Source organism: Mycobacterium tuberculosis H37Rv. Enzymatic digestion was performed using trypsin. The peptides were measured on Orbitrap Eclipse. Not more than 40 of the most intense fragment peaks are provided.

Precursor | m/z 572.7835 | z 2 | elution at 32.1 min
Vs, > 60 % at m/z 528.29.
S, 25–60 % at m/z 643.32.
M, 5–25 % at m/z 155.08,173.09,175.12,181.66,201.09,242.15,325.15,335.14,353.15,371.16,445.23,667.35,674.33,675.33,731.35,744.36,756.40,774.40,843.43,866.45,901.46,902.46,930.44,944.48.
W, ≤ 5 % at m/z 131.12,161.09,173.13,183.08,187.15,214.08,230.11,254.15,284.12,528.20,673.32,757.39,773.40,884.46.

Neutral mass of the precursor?
That works out to 1143.552 Da: (m/z − 1.00728) × 2.

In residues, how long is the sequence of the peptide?
Peptide length = 10 residues.

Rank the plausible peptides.
EATSIDPQQR
Reliability: near certain
Could also be: none

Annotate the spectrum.
y4 at 528.29, y5 at 643.32, y7 at 843.43, y1 at 175.12, y6 at 756.40, a2 at 173.09, y8 at 944.48, b2 at 201.09, b4-H2O at 371.16, b2-H2O at 183.08, b3-H2O at 284.12

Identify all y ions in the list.
y1, y4, y5, y6, y7 and y8.

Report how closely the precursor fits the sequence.
Error +0.4 ppm vs. calculated m/z 572.7833.